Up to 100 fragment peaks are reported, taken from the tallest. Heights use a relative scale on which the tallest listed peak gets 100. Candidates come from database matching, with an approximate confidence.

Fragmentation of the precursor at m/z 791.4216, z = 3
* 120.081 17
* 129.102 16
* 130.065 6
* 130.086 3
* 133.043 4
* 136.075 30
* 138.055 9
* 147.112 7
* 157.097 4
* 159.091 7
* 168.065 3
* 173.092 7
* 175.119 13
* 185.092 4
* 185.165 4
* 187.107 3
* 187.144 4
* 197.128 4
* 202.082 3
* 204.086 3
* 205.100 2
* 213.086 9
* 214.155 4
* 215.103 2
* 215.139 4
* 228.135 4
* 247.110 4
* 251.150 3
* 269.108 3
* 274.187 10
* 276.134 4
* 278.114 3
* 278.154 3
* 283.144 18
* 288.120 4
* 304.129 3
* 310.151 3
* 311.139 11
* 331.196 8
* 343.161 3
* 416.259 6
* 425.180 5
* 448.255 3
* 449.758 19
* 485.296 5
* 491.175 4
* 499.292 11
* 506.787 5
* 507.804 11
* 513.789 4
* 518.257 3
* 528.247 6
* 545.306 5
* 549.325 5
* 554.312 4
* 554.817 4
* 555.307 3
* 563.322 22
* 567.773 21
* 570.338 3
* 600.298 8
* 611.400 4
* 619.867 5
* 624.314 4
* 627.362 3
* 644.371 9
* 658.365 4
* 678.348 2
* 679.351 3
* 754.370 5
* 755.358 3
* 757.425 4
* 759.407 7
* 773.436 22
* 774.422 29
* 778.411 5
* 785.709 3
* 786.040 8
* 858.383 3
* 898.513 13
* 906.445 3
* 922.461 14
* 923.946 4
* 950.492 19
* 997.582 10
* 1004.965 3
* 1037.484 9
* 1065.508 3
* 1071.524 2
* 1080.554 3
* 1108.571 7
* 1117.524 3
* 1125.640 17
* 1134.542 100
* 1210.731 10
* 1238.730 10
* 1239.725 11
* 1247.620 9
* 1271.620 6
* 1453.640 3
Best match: RKNVITADVQIPDYDVEAGLR
ID confidence: 99%
Mods: none
Calculated monoisotopic mass: 2371.2496 Da
Error: -2.8 ppm
Matched intensity: 54%
Neutral mass: 2371.243 Da
Fragment matches: 136.075 immonium Y | 173.092 internal-TA | 175.119 y1+ | 185.092 internal-PD-CO | 187.107 internal-DV-CO | 187.144 internal-IT-CO | 197.128 internal-IT-H2O | 213.086 internal-PD | 215.103 internal-DV | 215.139 internal-IT | 228.135 internal-VQ | 288.120 internal-TAD | 343.161 internal-DVQ | 416.259 y4+ | 449.758 b8++ | 491.175 internal-PDYD | 499.292 b9++ | 545.306 y5+ | 554.312 b10-H2O++ | 554.817 b10-NH3++ | 563.322 b10++ | 567.773 y10++ | 611.400 b5+ | 619.867 b11++ | 624.314 y11++ | 644.371 y6+ | 679.351 y12-H2O++ | 759.407 y7+ | 898.513 b8+ | 922.461 y8+ | 997.582 b9+ | 1037.484 y9+ | 1108.571 y20++ | 1117.524 y10-NH3+ | 1125.640 b10+ | 1134.542 y10+ | 1210.731 a11+ | 1238.730 b11+ | 1239.725 b11+ isotope | 1247.620 y11+

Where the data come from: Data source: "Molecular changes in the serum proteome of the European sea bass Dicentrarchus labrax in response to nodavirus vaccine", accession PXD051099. This sample is of Dicentrarchus labrax origin. Conditions of this sample: material: blood serum. Protease: trypsin. Spectra were acquired on Orbitrap Exploris 480.